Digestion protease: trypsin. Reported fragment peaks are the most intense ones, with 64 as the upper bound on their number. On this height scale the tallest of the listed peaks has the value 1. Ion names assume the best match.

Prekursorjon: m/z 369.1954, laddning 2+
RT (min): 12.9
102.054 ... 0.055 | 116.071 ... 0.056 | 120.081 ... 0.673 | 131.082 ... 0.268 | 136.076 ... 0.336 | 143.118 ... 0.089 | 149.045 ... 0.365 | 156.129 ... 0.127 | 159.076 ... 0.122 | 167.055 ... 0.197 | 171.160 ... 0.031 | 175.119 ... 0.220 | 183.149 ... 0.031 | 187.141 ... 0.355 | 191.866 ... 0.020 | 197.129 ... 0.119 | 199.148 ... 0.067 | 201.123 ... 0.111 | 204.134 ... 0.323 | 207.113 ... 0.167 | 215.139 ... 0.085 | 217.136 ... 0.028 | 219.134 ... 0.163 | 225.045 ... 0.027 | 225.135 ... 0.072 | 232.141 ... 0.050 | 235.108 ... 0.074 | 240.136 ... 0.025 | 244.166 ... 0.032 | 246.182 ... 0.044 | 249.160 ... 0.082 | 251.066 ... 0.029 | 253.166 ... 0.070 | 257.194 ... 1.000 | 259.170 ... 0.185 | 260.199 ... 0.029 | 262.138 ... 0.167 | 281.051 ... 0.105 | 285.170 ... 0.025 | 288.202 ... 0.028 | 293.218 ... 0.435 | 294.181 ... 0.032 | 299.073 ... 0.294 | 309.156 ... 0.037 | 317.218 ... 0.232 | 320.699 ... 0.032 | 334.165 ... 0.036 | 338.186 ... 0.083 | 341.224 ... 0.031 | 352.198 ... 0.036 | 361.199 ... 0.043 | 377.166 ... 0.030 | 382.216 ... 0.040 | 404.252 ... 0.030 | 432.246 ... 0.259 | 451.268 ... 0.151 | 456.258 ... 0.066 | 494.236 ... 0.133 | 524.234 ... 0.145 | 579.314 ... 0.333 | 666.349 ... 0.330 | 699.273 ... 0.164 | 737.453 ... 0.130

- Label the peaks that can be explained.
  204.134 -> y2 +GK | 317.218 -> y3 +L | 432.246 -> y4 +D | 579.314 -> y5 +F | 666.349 -> y6 +S | 159.076 -> b2 +AS | 131.082 -> a2 | 120.081 -> immonium F

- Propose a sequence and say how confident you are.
    ASFDLGK	0.95

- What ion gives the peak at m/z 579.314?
  Peak m/z 579.314 -> y5: the last 5 residues (FDLGK), charge 1+.

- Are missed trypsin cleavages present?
  Missed cleavages: none.